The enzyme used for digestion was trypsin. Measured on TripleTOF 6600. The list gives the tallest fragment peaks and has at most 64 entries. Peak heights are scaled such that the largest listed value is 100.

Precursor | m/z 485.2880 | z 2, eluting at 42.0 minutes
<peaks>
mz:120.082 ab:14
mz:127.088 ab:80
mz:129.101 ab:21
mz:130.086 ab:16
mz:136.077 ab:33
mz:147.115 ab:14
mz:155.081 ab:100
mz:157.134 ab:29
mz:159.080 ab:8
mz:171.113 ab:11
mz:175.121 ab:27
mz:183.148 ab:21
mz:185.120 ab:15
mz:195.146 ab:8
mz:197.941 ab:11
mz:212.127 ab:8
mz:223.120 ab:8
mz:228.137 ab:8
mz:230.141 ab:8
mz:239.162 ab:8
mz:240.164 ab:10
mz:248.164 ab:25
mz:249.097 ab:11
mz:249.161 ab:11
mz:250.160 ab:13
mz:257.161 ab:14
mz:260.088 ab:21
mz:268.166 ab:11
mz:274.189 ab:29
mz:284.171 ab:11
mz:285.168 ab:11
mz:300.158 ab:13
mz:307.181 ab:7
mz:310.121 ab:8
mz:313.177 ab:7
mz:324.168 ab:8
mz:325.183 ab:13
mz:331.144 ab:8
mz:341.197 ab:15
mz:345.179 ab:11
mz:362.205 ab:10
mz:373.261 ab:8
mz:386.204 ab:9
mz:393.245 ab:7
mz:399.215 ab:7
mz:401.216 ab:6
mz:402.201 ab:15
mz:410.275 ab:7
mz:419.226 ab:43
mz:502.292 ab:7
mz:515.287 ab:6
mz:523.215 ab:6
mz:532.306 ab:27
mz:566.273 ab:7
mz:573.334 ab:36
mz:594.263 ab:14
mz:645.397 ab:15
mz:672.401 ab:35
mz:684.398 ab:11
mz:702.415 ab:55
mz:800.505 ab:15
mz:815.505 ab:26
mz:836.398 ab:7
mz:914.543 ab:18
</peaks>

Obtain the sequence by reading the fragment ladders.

The precursor sits at m/z 485.2880 with charge 2+, so the neutral mass is 968.561 Da.

Take water plus a proton (19.018) as the start and read the y series from the C-terminus:
y1 147.115: +128.097 = K
y2 248.164: +101.049 = T
y3 362.205: +114.041 = N
y4 419.226: +57.021 = G
y5 532.306: +113.080 = L/I
y6 645.397: +113.091 = L/I
y7 702.415: +57.018 = G
y8 815.505: +113.090 = L/I
Intact peptide (MH+) less the final y ion: 154.06 = maybe G + P; order not shown

b series, reading in from the N-terminus, initial value a proton (1.007):
b2 155.081: +154.074 = maybe G + P; order not shown
b3 268.166: +113.085 = L/I
b4 325.183: +57.017 = G

So far the sequence reads [154.074 Da]LGLLGNTK, with masses in place of the unread parts. I and L are not distinguished.

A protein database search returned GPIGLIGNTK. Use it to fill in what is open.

Gap 154.074 -> GP (154.074)
Total: 968.565 Da calculated, 968.561 Da from the precursor.

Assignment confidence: 99%
Marked peaks: 155.081 b2 | 127.088 a2 | 702.415 y7 | 419.226 y4 | 532.306 y5 | 815.505 y8 | 248.164 y2 | 129.101 y1-H2O | 130.086 y1-NH3 | 402.201 y4-NH3 | 645.397 y6 | 147.115 y1 | 325.183 b4 | 171.113 int. IG | 268.166 b3 | 684.398 y7-H2O | 345.179 y3-NH3 | 362.205 y3 | 386.204 int. IGNT | 307.181 b4-H2O | 515.287 y5-NH3 | 401.216 y4-H2O
Probably co-isolated: LASGDVNKVAEVVR (3+), giving 274.189 y2 | 573.334 y5 | 672.401 y6 | 800.505 y7 | 914.543 y8